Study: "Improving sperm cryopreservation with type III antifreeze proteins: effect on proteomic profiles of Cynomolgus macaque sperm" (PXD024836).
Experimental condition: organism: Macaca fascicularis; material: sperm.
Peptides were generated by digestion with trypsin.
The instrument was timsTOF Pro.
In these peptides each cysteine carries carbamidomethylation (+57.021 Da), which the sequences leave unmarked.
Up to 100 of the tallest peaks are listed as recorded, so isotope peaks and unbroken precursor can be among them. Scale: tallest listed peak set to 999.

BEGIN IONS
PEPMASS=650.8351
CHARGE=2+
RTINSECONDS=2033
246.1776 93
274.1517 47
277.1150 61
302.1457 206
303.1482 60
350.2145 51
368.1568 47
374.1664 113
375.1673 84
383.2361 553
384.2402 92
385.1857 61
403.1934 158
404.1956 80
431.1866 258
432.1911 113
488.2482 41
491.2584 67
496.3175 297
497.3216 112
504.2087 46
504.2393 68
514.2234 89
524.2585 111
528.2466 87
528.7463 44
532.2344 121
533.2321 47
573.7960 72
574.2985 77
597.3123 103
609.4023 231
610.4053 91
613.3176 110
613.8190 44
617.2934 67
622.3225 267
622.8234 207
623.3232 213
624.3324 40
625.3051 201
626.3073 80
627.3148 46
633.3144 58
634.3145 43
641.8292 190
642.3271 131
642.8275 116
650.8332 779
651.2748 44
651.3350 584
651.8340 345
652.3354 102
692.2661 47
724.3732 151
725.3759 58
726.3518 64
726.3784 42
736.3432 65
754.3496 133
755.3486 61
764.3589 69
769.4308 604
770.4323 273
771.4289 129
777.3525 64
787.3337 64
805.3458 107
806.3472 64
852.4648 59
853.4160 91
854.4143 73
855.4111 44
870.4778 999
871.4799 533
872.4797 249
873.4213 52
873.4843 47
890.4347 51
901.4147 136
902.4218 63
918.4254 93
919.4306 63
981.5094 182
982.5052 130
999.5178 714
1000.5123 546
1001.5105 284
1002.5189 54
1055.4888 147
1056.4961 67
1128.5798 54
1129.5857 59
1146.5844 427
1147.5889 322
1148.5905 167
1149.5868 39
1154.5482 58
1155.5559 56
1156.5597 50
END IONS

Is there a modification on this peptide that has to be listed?
No reportable modification.

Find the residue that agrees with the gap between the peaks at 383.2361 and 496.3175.
Delta = 113.0814; match: leucine or isoleucine (L/I) (residue mass 113.0841).

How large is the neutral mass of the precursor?
By the relation M = (m/z − 1.00728) × 2, M is 1299.656 Da.

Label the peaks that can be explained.
246.1776 y2
383.2361 y3
496.3175 y4
609.4023 y5
769.4308 y6
870.4778 y7
999.5178 y8
1146.5844 y9
573.7960 y9 2+
622.3225 y10 2+
302.1457 b3
431.1866 b4
532.2344 b5
692.2661 b6
805.3458 b7
918.4254 b8
1055.4888 b9
528.2466 b9 2+
1154.5482 b10
852.4648 y7-H2O
981.5094 y8-H2O
491.2584 y8-H2O 2+
1128.5798 y9-H2O
613.3176 y10-H2O 2+
514.2234 b5-H2O
787.3337 b7-H2O
274.1517 a3
403.1934 a4
504.2393 a5
777.3525 a7
890.4347 a8
641.8292 precursor-H2O 2+
650.8332 precursor 2+
277.1150 FE internal
350.2145 LHV internal
374.1664 PFE internal
375.1673 TCL internal
488.2482 TCLL internal
504.2087 ETCL internal
524.2585 CLLH internal
303.1482 b3 isotope
384.2402 y3 isotope
404.1956 a4 isotope
432.1911 b4 isotope
497.3216 y4 isotope
528.7463 b9 2+ isotope
574.2985 y9 2+ isotope
610.4053 y5 isotope
613.8190 y10-H2O 2+ isotope
622.8234 y10 2+ isotope
623.3232 y10 2+ 2nd isotope
642.3271 precursor-H2O 2+ isotope
642.8275 precursor-H2O 2+ 2nd isotope
651.3350 precursor 2+ isotope
651.8340 precursor 2+ 2nd isotope
652.3354 precursor 2+ 3rd isotope
770.4323 y6 isotope
771.4289 y6 2nd isotope
806.3472 b7 isotope
871.4799 y7 isotope
872.4797 y7 2nd isotope
873.4843 y7 3rd isotope
919.4306 b8 isotope
982.5052 y8-H2O isotope
1000.5123 y8 isotope
1001.5105 y8 2nd isotope
1002.5189 y8 3rd isotope
1056.4961 b9 isotope
1129.5857 y9-H2O isotope
1147.5889 y9 isotope
1148.5905 y9 2nd isotope
1149.5868 y9 3rd isotope
1155.5559 b10 isotope
1156.5597 b10 2nd isotope

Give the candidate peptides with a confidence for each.
  GPFETCLLHVK (near certain, 99%)

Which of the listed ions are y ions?
y2, y3, y4, y5, y6, y7, y8, y9 and y10.

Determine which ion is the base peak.
Identity of m/z 870.4778: y7 - the last 7 residues (TCLLHVK), charge 1+.

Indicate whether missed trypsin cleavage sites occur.
Missed cleavages: none.

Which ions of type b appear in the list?
b3, b4, b5, b6, b7, b8, b9 and b10.